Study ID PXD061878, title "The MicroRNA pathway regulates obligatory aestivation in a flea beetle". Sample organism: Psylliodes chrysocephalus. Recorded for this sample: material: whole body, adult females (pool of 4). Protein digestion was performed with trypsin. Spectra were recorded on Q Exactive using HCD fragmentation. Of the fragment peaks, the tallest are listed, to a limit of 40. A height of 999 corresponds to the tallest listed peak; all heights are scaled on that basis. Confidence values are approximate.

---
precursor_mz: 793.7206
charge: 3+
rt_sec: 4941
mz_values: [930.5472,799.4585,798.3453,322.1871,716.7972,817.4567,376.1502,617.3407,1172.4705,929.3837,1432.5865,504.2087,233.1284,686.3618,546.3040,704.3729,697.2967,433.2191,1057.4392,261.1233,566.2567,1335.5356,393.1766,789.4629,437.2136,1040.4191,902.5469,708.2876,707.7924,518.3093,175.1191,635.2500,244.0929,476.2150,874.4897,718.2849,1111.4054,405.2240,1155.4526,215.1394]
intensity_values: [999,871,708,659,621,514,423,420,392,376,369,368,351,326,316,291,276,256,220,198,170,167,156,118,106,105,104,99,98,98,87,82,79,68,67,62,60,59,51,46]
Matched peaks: [(175.1191, "y1 +R"), (322.1871, "y2 +F"), (437.2136, "y3 +D"), (566.2567, "y4 +E"), (697.2967, "y5 +M"), (798.3453, "y6 +T"), (929.3837, "y7 +M"), (1057.4392, "y8 +Q"), (1172.4705, "y9 +D"), (1335.5356, "y10 +Y"), (1432.5865, "y11 +P"), (716.7972, "y11 2+"), (1040.4191, "y8-NH3"), (1155.4526, "y9-NH3"), (707.7924, "y11-H2O 2+"), (708.2876, "y11-NH3 2+"), (433.2191, "b4-NH3"), (546.3040, "b5-NH3"), (617.3407, "b6-NH3"), (704.3729, "b7-NH3"), (817.4567, "b8-NH3"), (930.5472, "b9-NH3"), (233.1284, "internal PY-CO"), (244.0929, "internal DQ"), (261.1233, "internal PY"), (376.1502, "internal PYD"), (504.2087, "internal PYDQ"), (635.2500, "internal PYDQM")]
Peptide call: QLAHIASLIPYDQMTMEDFR (0.99)
Modifications: none | Chemical formula: C105H163N27O32S2 | Monoisotopic mass: 2378.1399 Da | Protein: ATP synthase subunit d, mitochondrial (PSYICH_LOCUS6147, A0A9P0CL57) | Residues: 118-137 | Protein's organism: Psylliodes chrysocephalus | Measured neutral mass: 2378.140 Da | Residues whose order the peaks leave open: Q1-I9